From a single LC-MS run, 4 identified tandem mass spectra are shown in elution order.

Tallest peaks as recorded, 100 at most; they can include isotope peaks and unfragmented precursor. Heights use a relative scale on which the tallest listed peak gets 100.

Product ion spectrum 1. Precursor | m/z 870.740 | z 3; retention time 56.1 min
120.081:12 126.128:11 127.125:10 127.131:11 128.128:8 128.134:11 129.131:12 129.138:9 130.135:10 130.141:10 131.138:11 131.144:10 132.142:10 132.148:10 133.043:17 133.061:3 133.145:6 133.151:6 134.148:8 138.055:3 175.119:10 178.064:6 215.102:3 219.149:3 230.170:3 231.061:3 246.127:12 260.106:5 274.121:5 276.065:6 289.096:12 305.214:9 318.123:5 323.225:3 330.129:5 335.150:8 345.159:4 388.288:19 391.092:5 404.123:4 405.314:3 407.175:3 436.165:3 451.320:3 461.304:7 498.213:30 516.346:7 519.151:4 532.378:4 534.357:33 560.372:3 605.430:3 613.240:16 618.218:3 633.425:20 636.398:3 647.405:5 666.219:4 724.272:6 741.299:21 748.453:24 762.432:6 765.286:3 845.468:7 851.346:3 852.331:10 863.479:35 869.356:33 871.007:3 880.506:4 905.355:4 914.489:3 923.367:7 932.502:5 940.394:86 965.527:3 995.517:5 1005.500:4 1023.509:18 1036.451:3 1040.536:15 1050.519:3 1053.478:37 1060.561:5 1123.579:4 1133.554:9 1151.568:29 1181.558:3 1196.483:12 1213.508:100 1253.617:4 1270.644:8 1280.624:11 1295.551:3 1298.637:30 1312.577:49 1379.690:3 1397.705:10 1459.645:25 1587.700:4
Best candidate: TK[TMTpro]VDDC[Carbamidomethyl]QFVC[Carbamidomethyl]IAQQDYC[Carbamidomethyl]R (confident)
Chemical formula: C103[13C]7H173N29[15N]2O36S3
Protein: Rap guanine nucleotide exchange factor 2 (Rapgef2, F1M386)
Annotated peaks: Imm-F at 120.08, reporter ion at 126.13, reporter ion at 127.13, reporter ion at 127.13, reporter ion at 128.13, reporter ion at 128.13, reporter ion at 129.13, reporter ion at 129.14, reporter ion at 130.14, reporter ion at 130.14, reporter ion at 131.14, reporter ion at 131.14, reporter ion at 132.14, reporter ion at 132.15, Imm-C(cam) at 133.04, reporter ion at 133.15, reporter ion at 133.15, reporter ion at 134.15, y1 at 175.12, int(VD) at 215.10, int(DD) at 231.06, int(C[Carbamidomethyl]I-CO) at 246.13, int(VC[Carbamidomethyl]) at 260.11, int(C[Carbamidomethyl]I) at 274.12, int(DC[Carbamidomethyl]) at 276.07, int(C[Carbamidomethyl]Q) at 289.10, intact tag at 305.21, y2-NH3 at 318.12, int(VDD) at 330.13, y2 at 335.15, int(C[Carbamidomethyl]IA) at 345.16, int(DDC[Carbamidomethyl]) at 391.09, int(DC[Carbamidomethyl]Q) at 404.12, int(FVC[Carbamidomethyl]) at 407.18, int(C[Carbamidomethyl]QF) at 436.17, y3 at 498.21, b2-H2O at 516.35, int(DDC[Carbamidomethyl]Q) at 519.15, int(K[TMTpro]V) at 532.38, b2 at 534.36, a3 at 605.43, y4 at 613.24, b3 at 633.43, int(K[TMTpro]VD) at 647.41, y5-NH3 at 724.27, y5 at 741.30, b4 at 748.45, int(K[TMTpro]VDD) at 762.43, b5-H2O at 845.47, y6-H2O at 851.35, y6-NH3 at 852.33, b5 at 863.48, y7-NH3 at 923.37, y7 at 940.39, a6 at 995.52, b6-H2O at 1005.50, b6 at 1023.51, y8-NH3 at 1036.45, y8 at 1053.48, a7 at 1123.58, b7-H2O at 1133.55, b7 at 1151.57, y9-NH3 at 1196.48, y9 at 1213.51, a8 at 1270.64, b8-H2O at 1280.62, y10-NH3 at 1295.55, b8 at 1298.64, y10 at 1312.58, b9-H2O at 1379.69, b9 at 1397.71, y11 at 1459.65, y12 at 1587.70

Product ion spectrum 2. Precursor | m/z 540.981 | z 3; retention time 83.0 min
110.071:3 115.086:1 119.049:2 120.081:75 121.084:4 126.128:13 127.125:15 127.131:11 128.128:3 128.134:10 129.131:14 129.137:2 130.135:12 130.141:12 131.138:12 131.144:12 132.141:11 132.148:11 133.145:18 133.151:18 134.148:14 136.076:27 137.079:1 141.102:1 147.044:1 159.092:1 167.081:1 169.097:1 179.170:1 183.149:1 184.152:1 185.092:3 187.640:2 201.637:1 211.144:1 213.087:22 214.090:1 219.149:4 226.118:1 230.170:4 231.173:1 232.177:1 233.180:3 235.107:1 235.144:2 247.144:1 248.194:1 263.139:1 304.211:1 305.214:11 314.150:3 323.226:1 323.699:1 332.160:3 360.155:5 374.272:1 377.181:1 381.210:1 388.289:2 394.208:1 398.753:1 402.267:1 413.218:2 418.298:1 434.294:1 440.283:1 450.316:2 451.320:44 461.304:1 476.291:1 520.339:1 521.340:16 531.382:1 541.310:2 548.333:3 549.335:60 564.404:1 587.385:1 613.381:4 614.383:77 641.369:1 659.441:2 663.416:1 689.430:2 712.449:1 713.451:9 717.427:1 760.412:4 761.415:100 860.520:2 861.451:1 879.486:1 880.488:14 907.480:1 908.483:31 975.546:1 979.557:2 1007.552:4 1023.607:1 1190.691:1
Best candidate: [TMTpro]-PFPDFVYK[TMTpro] (confident)
Chemical formula: C68[13C]14H119N11[15N]4O18
Protein: Dihydropyrimidinase-related protein 2 (Dpysl2, P47942)
Annotated peaks: Imm-F at 120.08, Imm-F isotope at 121.08, reporter ion at 126.13, reporter ion at 127.13, reporter ion at 127.13, reporter ion at 128.13, reporter ion at 128.13, reporter ion at 129.13, reporter ion at 129.14, reporter ion at 130.14, reporter ion at 130.14, reporter ion at 131.14, reporter ion at 131.14, reporter ion at 132.14, reporter ion at 132.15, reporter ion at 133.15, reporter ion at 133.15, reporter ion at 134.15, Imm-Y at 136.08, Imm-Y isotope at 137.08, int(PD-CO) at 185.09, int(PD) at 213.09, int(PD) isotope at 214.09, int(FV-CO) at 219.15, int(VY-CO) at 235.14, int(FV) at 247.14, int(VY) at 263.14, intact tag at 305.21, int(FPD) at 360.16, a1 at 374.27, b1 at 402.27, y1-NH3 at 434.29, y1 at 451.32, a2 at 521.34, b2 at 549.34, y2 at 614.38, y3 at 713.45, b4 at 761.42, y4 at 860.52, a5 at 880.49, b5 at 908.48, y5 at 975.55, a6 at 979.56, b6 at 1007.55

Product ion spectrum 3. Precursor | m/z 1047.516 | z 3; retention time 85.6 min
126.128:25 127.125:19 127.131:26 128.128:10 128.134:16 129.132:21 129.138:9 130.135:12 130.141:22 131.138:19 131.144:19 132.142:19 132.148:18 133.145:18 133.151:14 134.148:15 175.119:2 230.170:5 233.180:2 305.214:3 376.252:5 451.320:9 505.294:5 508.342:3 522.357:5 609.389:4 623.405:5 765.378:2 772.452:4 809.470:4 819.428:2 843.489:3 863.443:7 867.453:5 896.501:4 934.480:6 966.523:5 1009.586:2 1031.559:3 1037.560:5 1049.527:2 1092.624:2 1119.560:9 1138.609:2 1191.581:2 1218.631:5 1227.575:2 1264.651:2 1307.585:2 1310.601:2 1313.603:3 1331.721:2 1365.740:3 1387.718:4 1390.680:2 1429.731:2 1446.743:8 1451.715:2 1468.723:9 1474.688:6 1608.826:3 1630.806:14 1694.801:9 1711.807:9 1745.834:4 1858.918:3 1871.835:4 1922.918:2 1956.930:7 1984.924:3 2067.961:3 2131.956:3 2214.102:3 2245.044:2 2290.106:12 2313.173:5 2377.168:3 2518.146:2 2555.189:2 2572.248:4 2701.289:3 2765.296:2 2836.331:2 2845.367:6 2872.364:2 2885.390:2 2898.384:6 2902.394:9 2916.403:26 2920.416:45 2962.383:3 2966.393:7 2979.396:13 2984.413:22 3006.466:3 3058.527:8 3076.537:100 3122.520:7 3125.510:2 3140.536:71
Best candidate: [TMTpro]-AEGSDVANAVLDGADC[Carbamidomethyl]IM[Oxidation]LSGETAK[TMTpro] and a sodium ion in place of a proton (+21.982 Da), position not fixed by the fragments (probable)
Annotated peaks: reporter ion at 126.13, reporter ion at 127.13, reporter ion at 127.13, reporter ion at 128.13, reporter ion at 128.13, reporter ion at 129.13, reporter ion at 129.14, reporter ion at 130.14, reporter ion at 130.14, reporter ion at 131.14, reporter ion at 131.14, reporter ion at 132.14, reporter ion at 132.15, reporter ion at 133.15, reporter ion at 133.15, reporter ion at 134.15, intact tag at 305.21, b1 at 376.25, y1 at 451.32, b2 at 505.29, y2 at 522.36, y3 at 623.41, y5 at 809.47, b6 at 863.44, y6 at 896.50, b7 at 934.48, y7 at 1009.59, y8-CH4SO at 1092.62, b9 at 1119.56, y8-H2O at 1138.61, b10 at 1218.63, b11 at 1331.72, y10-CH4SO at 1365.74, y10 at 1429.73, b12 at 1446.74, y13-CH4SO at 1630.81, y13 at 1694.80, b15 at 1711.81, y14-CH4SO at 1745.83, y15-CH4SO at 1858.92, b16 at 1871.84, y15 at 1922.92, a17 at 1956.93, b17 at 1984.92, b18-CH4SO at 2067.96, b18 at 2131.96, y19-CH4SO at 2214.10, b19 at 2245.04, y20-CH4SO at 2313.17, y20 at 2377.17, b22 at 2518.15, b23-CH4SO at 2555.19, y23-CH4SO at 2572.25, y24-CH4SO at 2701.29, y24 at 2765.30, precursor at 3140.54

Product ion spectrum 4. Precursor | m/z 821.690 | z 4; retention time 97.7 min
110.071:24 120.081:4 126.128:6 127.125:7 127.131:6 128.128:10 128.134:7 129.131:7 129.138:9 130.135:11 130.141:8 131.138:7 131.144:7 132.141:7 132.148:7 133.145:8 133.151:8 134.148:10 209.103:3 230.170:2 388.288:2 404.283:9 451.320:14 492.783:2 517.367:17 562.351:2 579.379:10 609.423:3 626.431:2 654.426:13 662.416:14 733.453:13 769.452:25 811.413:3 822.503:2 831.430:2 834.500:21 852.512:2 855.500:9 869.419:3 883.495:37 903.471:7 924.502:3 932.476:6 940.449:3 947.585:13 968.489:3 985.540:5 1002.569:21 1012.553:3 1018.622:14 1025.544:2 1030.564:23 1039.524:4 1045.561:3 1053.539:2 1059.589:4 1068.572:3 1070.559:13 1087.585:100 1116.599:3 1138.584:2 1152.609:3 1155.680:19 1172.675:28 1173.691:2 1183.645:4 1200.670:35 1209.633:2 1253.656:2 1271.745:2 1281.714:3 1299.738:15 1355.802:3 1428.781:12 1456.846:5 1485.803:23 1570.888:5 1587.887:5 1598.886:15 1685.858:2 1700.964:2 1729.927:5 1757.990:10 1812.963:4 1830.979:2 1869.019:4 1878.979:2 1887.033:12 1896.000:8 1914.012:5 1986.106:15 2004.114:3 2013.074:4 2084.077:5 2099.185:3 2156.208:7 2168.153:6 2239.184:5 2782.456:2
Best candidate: [TMTpro]-VIHDNFGIVEGLMTTVHAITAT[Phospho]QK[TMTpro] (confident)
Chemical formula: C131[13C]14H238N33[15N]4O44PS
Annotated peaks: Imm-H at 110.07, Imm-F at 120.08, reporter ion at 126.13, reporter ion at 127.13, reporter ion at 127.13, reporter ion at 128.13, reporter ion at 128.13, reporter ion at 129.13, reporter ion at 129.14, reporter ion at 130.14, reporter ion at 130.14, reporter ion at 131.14, reporter ion at 131.14, reporter ion at 132.14, reporter ion at 132.15, reporter ion at 133.15, reporter ion at 133.15, reporter ion at 134.15, int(HA) at 209.10, b1 at 404.28, y1 at 451.32, b2 at 517.37, y2-NH3 at 562.35, y2 at 579.38, a3 at 626.43, b3 at 654.43, y3-H3PO4 at 662.42, y4-H3PO4 at 733.45, b4 at 769.45, y4 at 831.43, y5-H3PO4 at 834.50, a5 at 855.50, b5 at 883.50, y5 at 932.48, y6-H3PO4 at 947.59, a6 at 1002.57, b6-H2O at 1012.55, y7-H3PO4 at 1018.62, b6 at 1030.56, y6 at 1045.56, a7 at 1059.59, b7-NH3 at 1070.56, b7 at 1087.59, y7 at 1116.60, y8-H3PO4 at 1155.68, a8 at 1172.68, b8-NH3 at 1183.65, b8 at 1200.67, y8 at 1253.66, a9 at 1271.75, b9 at 1299.74, y10-H3PO4 at 1355.80, b10 at 1428.78, y11-H3PO4 at 1456.85, b11 at 1485.80, a12 at 1570.89, y12-H3PO4 at 1587.89, b12 at 1598.89, y12 at 1685.86, y13-H3PO4 at 1700.96, b13 at 1729.93, y14-H3PO4 at 1757.99, b14-H2O at 1812.96, b14 at 1830.98, y15-H3PO4 at 1887.03, b15-H2O at 1914.01, y16-H3PO4 at 1986.11, b16-H2O at 2013.07, y16 at 2084.08, y17-H3PO4 at 2099.19, y18-H3PO4 at 2156.21, b17 at 2168.15, b18 at 2239.18

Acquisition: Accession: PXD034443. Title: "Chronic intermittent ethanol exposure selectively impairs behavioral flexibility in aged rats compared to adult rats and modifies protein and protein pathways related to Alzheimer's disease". The sample is from Rattus norvegicus. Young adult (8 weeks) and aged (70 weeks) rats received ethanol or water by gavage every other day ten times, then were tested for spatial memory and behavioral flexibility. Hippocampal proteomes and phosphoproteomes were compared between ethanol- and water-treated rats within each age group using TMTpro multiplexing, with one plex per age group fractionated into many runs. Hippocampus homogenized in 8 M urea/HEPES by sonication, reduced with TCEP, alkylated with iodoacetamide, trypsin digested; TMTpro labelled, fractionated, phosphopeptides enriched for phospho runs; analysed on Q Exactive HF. Experimental condition: material: hippocampus; time: young adult (8 weeks old at start); tmt mix: ethanol gavage and water gavage rats; fraction: 15. Digestion protease: trypsin. Acquisition was done on Q Exactive HF.